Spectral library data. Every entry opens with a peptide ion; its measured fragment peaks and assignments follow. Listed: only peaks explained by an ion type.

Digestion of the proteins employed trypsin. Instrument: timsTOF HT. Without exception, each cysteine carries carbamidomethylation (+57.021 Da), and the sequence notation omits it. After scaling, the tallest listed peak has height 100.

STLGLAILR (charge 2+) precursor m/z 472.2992
271.175 2 y2-NH3
288.208 2 y2
341.178 2 b4-H2O
355.234 3 internal LGLA
359.194 3 b4
401.291 4 y3
463.296 2 prec-H2O²⁺
585.410 12 y5
642.430 100 y6
755.515 62 y7
856.566 2 y8
Probability correct: 99%

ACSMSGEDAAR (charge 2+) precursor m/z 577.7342
301.094 2 b3-H2O
317.193 3 y3
319.106 9 b3
432.139 3 b4-H2O
432.221 4 y4
519.168 1 b5-H2O
533.204 3 y10-H2O²⁺
537.182 2 b5
542.215 13 y10²⁺
561.265 4 y5
600.282 1 y6-H2O
618.286 22 y6
687.308 3 y7-H2O
705.316 60 y7
836.358 27 y8
905.376 19 y9-H2O
923.389 100 y9
1066.396 2 y10-NH3
1154.453 13 prec
Probability correct: 99%

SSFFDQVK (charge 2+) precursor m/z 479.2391
246.183 1 y2
267.151 2 internal FF-CO
295.143 4 internal FF
304.128 3 b3-H2O
357.213 4 y3-NH3
374.240 2 y3
391.161 11 internal FDQ
392.207 4 y6²⁺
410.173 3 internal FFD
489.266 26 y4
538.233 7 internal FFDQ
636.335 100 y5
765.386 1 y6-H2O
766.375 1 y6-NH3
783.403 61 y6
852.428 8 y7-H2O
870.435 15 y7
Probability correct: 99%